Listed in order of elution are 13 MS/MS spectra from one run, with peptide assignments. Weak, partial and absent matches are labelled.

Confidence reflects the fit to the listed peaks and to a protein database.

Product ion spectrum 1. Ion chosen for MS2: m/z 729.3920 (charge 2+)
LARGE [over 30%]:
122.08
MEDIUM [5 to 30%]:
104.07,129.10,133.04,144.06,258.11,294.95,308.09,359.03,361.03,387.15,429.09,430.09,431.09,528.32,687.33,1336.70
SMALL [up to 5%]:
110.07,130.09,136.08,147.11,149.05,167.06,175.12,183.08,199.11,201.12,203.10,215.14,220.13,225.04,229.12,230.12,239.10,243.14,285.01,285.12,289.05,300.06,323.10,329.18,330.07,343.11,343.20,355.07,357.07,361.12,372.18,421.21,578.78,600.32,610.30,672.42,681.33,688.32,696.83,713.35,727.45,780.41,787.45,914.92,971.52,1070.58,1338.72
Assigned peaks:
243.14,b2
175.12,y1
787.45,y8
672.42,y7
372.18,b3
215.14,a2
ID: LEEVEAN(deam)ALAGGKR, probability 25%

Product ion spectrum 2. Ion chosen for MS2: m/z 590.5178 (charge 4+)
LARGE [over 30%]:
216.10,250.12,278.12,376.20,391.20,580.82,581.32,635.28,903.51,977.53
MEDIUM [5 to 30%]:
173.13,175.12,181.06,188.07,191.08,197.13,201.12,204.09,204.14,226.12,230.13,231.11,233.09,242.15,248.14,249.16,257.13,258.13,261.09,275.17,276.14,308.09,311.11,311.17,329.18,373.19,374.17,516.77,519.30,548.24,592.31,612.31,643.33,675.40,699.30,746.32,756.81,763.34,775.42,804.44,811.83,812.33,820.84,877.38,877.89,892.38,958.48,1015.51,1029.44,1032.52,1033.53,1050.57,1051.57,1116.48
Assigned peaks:
250.12,a2
376.20,y4
216.10,SQ internal
635.28,y7
391.20,b3
278.12,b2
812.33,y16-17^2+
877.89,y17^2+ isotope
892.38,y9
756.81,y15^2+
763.34,y8
548.24,y6
699.30,y14^2+
329.18,LSQ internal
1116.48,y11
877.38,y17^2+
311.17,LSQ-18 internal
175.12,y1
1029.44,y10
374.17,b3-17
201.12,LS internal
261.09,b2-17
242.15,QL internal
811.83,y16-18^2+
820.84,y16^2+
373.19,b3-18
746.32,y8-17
173.13,LS-28 internal
ID: NYLSQLQDGSHSHEQSGDGSGR, probability 99%
Calculated mass: 2358.0221 Da
Precursor error: +8.5 ppm
Bond coverage: 14 of 21
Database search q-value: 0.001
From protein: Cuticular protein, putative (IscW_ISCW008454, B7PRE4)
Protein's organism: Ixodes scapularis
Cleavage: one end was not made by the enzyme

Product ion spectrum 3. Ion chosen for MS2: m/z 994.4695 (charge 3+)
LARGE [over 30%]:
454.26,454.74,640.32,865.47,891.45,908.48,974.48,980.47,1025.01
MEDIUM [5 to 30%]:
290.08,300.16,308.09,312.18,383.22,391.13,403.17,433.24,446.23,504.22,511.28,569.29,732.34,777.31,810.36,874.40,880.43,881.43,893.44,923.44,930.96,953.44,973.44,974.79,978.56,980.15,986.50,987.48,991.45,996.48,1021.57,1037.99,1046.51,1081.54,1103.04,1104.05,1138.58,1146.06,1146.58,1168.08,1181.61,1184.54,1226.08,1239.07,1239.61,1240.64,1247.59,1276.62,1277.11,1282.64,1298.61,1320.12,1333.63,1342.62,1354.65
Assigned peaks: nothing assigned
ID: none found

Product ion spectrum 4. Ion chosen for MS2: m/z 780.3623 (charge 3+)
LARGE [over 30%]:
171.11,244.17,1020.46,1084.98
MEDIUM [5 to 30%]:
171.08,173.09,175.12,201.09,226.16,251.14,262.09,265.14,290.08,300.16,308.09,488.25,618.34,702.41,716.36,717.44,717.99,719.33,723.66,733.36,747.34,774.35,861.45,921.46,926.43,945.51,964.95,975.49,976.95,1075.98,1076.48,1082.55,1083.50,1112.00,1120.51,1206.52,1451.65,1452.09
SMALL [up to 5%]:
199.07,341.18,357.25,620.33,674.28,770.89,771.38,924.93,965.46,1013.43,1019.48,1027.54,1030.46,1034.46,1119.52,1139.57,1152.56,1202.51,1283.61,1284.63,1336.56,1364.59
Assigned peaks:
244.17,y2
171.11,b2
1084.98,y18^2+
1020.46,y17^2+
1120.51,y19^2+
733.36,y6
226.16,y2-18
618.34,y5
975.49,y8
1076.48,y18-17^2+
300.16,b3
201.09,AE internal
926.43,y15^2+
976.95,y16^2+
173.09,AE-28 internal
488.25,y8^2+
1075.98,y18-18^2+
861.45,y7
262.09,TC(cam) internal
723.66,y18^3+
774.35,precursor-18^3+
1112.00,y19-17^2+
357.25,y3
1364.59,b12
770.89,y13^2+
1013.43,b9
ID: VAESTC(cam)ELTSTYNKDTC(cam)LPK with a sodium ion in place of a proton (+21.982 Da) (unlocalised), probability 90%

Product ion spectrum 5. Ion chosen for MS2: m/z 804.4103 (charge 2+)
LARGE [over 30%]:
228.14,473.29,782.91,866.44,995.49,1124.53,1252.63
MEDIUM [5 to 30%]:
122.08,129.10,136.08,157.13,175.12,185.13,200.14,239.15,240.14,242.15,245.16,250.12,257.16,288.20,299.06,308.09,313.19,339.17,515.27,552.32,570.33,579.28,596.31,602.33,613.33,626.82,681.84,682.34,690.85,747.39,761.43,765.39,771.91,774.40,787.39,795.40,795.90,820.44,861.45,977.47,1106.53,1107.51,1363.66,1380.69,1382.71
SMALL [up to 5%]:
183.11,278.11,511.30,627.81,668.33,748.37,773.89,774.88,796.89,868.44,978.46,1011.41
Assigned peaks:
1124.53,y9
995.49,y8
1252.63,y10
866.44,y7
473.29,y4
228.14,b2
765.39,y6
682.34,y11-17^2+
242.15,LQ internal
626.82,y10^2+
795.90,precursor-17^2+
602.33,y5
175.12,y1
681.84,y11-18^2+
1106.53,y9-18
747.39,y12^2+
136.08,Y immonium
977.47,y8-18
257.16,QK internal
1107.51,y9-17
596.31,b5-17
1380.69,y11
288.20,y2
795.40,precursor-18^2+
690.85,y11^2+
339.17,b3-17
613.33,b5
200.14,a2
1363.66,y11-17
978.46,y8-17
748.37,y6-17
ID: (carb)-ALQKEETYEGQIR, probability 90%
Calculated mass: 1606.7951 Da
Precursor error: +6.8 ppm
Bond coverage: 11 of 12
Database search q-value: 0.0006
From protein: Putative tropomyosin (A0A4D5RAX6)
Protein's organism: Ixodes scapularis

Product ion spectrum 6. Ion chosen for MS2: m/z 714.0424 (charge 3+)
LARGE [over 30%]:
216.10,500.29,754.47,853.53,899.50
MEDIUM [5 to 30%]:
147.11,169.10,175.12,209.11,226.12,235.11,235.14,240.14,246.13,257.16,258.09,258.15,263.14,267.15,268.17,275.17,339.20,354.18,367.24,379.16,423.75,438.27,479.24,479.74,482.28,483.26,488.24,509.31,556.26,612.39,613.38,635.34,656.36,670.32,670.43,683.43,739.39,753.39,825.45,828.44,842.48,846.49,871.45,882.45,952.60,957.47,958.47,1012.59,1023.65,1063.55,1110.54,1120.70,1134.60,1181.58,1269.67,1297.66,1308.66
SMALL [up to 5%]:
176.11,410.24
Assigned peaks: nothing assigned
ID: not identified

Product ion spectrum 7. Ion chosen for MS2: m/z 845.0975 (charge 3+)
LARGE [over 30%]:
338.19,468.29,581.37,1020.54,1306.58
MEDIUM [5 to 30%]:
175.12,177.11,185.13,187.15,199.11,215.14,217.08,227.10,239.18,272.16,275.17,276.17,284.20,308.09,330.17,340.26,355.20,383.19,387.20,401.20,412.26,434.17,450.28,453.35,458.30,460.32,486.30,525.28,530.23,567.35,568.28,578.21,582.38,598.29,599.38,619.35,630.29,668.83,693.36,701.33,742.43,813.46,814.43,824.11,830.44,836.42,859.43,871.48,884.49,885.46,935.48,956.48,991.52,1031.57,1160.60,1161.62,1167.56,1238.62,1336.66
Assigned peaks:
1336.66,y13
668.83,y13^2+
175.12,y1
885.46,y8
701.33,y6
630.29,y5
956.48,y9
387.20,y3
598.29,b6
693.36,b7-18
ID: NPADVTIQSSALPGPEAAIANEPN(deam)R, probability 85%
Calculated mass: 2532.2456 Da
Precursor error: +9.9 ppm
Bond coverage: 8 of 24
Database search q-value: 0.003
From protein: Cuticular protein, putative (IscW_ISCW017291, B7PA49)
Protein's organism: Ixodes scapularis

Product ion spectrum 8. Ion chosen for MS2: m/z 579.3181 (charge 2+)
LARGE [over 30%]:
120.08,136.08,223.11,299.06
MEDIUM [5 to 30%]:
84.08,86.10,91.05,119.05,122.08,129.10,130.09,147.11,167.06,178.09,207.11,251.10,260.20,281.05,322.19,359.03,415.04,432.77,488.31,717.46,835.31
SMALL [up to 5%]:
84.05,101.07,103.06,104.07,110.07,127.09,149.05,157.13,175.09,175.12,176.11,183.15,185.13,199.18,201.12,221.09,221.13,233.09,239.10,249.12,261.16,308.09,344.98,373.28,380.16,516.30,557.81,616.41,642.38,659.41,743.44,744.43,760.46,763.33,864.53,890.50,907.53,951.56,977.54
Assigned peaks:
136.08,Y immonium
120.08,F immonium
223.11,a2
147.11,y1
86.10,L/I immonium
251.10,b2
84.08,K-17 immonium
129.10,y1-18
130.09,y1-17
488.31,y4
260.20,y2
373.28,y3
233.09,b2-18
760.46,y6
221.13,FT-28 internal
907.53,y7
249.12,FT internal
380.16,b3-18
890.50,y7-17
642.38,y5-17
977.54,y8-17
659.41,y5
ID: YSFTK(carb)DLLK, probability 90%
Calculated mass: 1156.6128 Da
Precursor error: +7.6 ppm
Bond coverage: 7 of 8
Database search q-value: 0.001

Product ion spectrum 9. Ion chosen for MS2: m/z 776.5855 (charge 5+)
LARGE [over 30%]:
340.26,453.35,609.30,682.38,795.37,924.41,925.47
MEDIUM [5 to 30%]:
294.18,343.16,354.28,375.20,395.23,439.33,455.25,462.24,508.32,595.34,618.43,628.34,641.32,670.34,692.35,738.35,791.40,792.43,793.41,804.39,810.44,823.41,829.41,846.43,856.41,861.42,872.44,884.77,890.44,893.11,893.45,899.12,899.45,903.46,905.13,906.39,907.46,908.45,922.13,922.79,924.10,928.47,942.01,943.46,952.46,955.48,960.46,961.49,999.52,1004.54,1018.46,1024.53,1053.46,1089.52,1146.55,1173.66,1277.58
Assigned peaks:
925.47,y8
682.38,y6
395.23,y3
810.44,y7
793.41,y7-17
595.34,y5
343.16,b3
907.46,y8-18
908.45,y8-17
893.45,b8-17
294.18,y2
1024.53,y9
670.34,b12^2+
890.44,b16-17^2+
952.46,b25^3+
899.12,b24^3+
508.32,y4
455.25,AVFH internal
792.43,y7-18
791.40,b14^2+
ID: LN(deam)NLAVFHEGKDIESQLNLHYGSNC(cam)VDQSSITFK, probability 45% / LNN(deam)LAVFHEGKDIESQLNLHYGSNC(cam)VDQSSITFK, probability 40%
Positional isomers that this scan does not fully resolve.

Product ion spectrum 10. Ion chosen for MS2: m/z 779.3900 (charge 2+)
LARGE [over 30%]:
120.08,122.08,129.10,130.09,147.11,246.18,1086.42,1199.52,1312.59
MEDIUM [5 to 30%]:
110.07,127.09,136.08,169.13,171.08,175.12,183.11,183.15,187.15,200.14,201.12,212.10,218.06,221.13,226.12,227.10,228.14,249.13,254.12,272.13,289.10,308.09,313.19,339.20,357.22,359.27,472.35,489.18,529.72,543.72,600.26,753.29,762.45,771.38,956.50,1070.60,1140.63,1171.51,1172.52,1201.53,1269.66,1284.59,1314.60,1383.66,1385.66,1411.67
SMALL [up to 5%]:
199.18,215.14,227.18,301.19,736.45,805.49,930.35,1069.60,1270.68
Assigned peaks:
1086.42,b10
147.11,y1
129.10,y1-18
120.08,F immonium
1312.59,b12
1199.52,b11
130.09,y1-17
246.18,y2
1411.67,b13
289.10,b3
1383.66,a13
359.27,y3
272.13,AEA internal
472.35,y4
753.29,b7
1140.63,y10
489.18,b5
218.06,b2
956.50,y8
1269.66,y11
254.12,AEA-18 internal
1070.60,y9 isotope
1172.52,a11 isotope
1171.51,a11
227.18,IL internal
1069.60,y9
199.18,IL-28 internal
805.49,y7
ID: C(cam)GAEAIEFGEILVK plus a sodium ion in place of a proton (+21.982 Da), site not determined, probability 90%
From protein: Putative salivary protein (8037993, Q4PN05)
Protein's organism: Ixodes scapularis

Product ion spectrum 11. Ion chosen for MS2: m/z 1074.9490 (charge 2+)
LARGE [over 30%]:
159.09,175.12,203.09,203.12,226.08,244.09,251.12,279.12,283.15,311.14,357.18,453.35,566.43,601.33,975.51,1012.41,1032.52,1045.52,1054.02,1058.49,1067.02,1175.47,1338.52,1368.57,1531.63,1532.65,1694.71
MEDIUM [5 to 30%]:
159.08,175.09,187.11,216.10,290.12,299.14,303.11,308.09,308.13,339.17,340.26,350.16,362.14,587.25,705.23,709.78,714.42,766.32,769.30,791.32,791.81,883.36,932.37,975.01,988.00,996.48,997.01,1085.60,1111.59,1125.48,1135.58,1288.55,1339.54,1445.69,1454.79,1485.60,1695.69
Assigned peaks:
244.09,b2
357.18,b3
1531.63,b12
1368.57,b11
159.09,W immonium
1694.71,b13
226.08,b2-18
216.10,a2
766.32,b12^2+
290.12,y3-18
308.13,y3
350.16,FMA internal
159.08,y2-18
339.17,b3-18
ID: NEIGWNIHC(cam)DEYYFMAS, probability 85%
Calculated mass: 2147.8717 Da
Precursor error: +5.5 ppm
Bond coverage: 6 of 16
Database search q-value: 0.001
From protein: Putative vitellogenin-1 (A0A4D5RFE2)
Protein's organism: Ixodes scapularis
Cleavage: one end was not made by the enzyme

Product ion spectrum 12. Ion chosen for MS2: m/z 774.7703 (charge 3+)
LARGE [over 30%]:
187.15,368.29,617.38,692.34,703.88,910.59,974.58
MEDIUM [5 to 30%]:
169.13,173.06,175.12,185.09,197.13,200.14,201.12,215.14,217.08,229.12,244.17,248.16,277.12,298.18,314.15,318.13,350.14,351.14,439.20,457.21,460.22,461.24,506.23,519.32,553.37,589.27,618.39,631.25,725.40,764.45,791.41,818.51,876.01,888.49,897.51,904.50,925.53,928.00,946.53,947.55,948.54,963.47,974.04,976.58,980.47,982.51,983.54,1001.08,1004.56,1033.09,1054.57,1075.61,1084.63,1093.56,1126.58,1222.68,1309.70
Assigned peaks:
974.58,y8
187.15,y3^2+
617.38,y5
215.14,b2
197.13,b2-18
553.37,y5-64
1054.57,y17^2+
888.49,y14-17^2+
764.45,y6
298.18,b3-18
946.53,y15^2+
ID: LTTDVEYK(carb)NLKPLFPM(ox)LLK, probability 20% / LTTDVEYKNLK(carb)PLFPM(ox)LLK, probability 20%
Positional isomers that this scan does not fully resolve.

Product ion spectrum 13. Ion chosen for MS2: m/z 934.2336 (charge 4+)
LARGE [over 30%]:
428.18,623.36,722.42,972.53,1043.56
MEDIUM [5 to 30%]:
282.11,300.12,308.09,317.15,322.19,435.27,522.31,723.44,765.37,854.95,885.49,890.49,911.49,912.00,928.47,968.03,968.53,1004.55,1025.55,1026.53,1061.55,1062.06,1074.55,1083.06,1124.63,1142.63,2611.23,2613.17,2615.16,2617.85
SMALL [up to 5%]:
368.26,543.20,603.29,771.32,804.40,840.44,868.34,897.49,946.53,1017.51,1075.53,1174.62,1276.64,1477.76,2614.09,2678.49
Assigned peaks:
1043.56,y9
972.53,y8
722.42,y6
623.36,y5
428.18,PSDQ internal
885.49,y7
1083.06,b18^2+
912.00,b15^2+ isotope
522.31,y4
911.49,b15^2+
300.12,DPS internal
1025.55,b17^2+
1142.63,y10
968.53,b16^2+ isotope
1074.55,b18-17^2+
1124.63,b9
1026.53,y9-17
322.19,y2
435.27,y3
1061.55,y19-18^2+
282.11,DPS-18 internal
968.03,b16^2+
854.95,b14^2+
840.44,b7
ID: THPDLYLLK(carb)YIGHNIIDDPSDQVASYVTSLFR, probability 85%
Calculated mass: 3732.8788 Da
Precursor error: +7.1 ppm
Bond coverage: 16 of 31
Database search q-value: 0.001
From protein: Hemelipoglycoprotein, putative (IscW_ISCW021709, B7Q406)
Protein's organism: Ixodes scapularis

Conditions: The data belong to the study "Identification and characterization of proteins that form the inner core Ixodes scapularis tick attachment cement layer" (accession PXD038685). Species in the dataset: Ixodes scapularis and Oryctolagus cuniculus. Conditions of this sample: extract: urea protein extract, trypsin digest. The protease used was trypsin. MS instrument: Q Exactive HF.